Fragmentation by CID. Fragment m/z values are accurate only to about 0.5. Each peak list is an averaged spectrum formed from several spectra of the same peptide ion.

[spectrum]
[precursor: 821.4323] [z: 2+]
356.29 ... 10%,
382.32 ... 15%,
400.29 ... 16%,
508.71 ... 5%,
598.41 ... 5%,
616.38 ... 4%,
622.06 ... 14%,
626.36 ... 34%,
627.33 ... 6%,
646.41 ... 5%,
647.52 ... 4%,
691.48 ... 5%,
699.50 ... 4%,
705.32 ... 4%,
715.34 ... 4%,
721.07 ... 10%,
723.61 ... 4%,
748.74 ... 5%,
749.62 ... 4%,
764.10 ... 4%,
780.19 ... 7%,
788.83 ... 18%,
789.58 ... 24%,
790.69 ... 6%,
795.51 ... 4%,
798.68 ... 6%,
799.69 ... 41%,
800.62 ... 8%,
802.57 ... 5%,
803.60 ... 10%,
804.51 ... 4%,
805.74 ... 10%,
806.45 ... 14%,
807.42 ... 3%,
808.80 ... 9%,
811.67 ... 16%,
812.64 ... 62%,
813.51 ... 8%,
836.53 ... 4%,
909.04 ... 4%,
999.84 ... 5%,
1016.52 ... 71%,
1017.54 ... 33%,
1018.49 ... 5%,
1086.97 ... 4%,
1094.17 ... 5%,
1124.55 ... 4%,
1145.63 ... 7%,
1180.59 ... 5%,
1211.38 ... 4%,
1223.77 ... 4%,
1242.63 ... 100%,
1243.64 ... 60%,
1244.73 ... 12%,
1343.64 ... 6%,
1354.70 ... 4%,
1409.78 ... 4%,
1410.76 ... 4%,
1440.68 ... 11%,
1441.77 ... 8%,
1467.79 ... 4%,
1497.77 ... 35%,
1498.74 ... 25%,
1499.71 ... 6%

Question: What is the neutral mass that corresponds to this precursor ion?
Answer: That works out to 1640.850 Da: (m/z − 1.00728) × 2.

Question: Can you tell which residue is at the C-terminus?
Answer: Arginine, symbol R.

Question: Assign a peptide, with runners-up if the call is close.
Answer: (itraq4)-GPTPEPLC(cam)QVMLR
Conf.: confident

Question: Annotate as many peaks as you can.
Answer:
| m/z | ion |
|---|---|
| 1242.63 | y10 |
| 1016.52 | y8 |
| 812.64 | prec-H2O^2 |
| 1243.64 | y10+i |
| 626.36 | b5 |
| 1017.54 | y8+i |
| 400.29 | b3 |
| 382.32 | b3-H2O |
| 622.06 | y10^2 |
| 806.45 | y6 |
| 1440.68 | y12 |
| 721.07 | y12^2 |
| 1441.77 | y12+i |
| 1145.63 | y9 |
| 627.33 | b5+i |
| 1343.64 | y11 |
| 508.71 | y8^2 |
| 646.41 | y5 |
| 598.41 | a5 |
| 1467.79 | b12 |
| 836.53 | b7 |
| 1223.77 | b10 |
| 1354.70 | b11 |
| 1124.55 | b9 |
| 705.32 | b6-H2O |
| 807.42 | y6+i |